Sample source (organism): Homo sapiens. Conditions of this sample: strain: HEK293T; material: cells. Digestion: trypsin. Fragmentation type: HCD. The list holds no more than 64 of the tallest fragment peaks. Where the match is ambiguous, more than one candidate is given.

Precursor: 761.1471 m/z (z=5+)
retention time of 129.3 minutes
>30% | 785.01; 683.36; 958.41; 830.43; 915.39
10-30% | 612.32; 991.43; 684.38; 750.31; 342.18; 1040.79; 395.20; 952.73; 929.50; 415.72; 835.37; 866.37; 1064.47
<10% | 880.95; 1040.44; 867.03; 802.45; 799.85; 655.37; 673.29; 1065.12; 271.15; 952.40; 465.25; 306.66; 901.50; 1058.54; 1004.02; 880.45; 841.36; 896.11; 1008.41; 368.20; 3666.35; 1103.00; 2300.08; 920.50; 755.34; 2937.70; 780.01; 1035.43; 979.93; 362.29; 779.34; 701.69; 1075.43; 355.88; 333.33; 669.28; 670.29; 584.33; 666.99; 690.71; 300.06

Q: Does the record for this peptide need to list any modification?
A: The answer is no.

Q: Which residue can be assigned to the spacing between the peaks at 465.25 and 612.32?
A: Spacing 147.07 -> phenylalanine (F), residue mass 147.07.

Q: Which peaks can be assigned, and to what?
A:
y3 +GYR	395.20
y5 +YD	673.29
y8 +GYD	1008.41
y12++	750.31
y13++ +V	799.85
y14++ +A	835.37
y20+++	785.01
y22+++ +ED	866.37
y23+++ +F	915.39
y24+++ +E	958.41
y25+++ +V	991.43
y26+++ +F	1040.44
b3 +RGG	271.15
b4 +P	368.20
b5 +P	465.25
b6 +F	612.32
b6++	306.66
b7 +A	683.36
b7++	342.18
b8 +F	830.43
b8++	415.72
b9 +V	929.50
b10 +E	1058.54
a6	584.33
a7	655.37
y26+++ M+1	1040.79

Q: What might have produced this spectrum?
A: RGGPPFAFVEFEDPRDAEDAVYGRDGYDYDGYR (99%)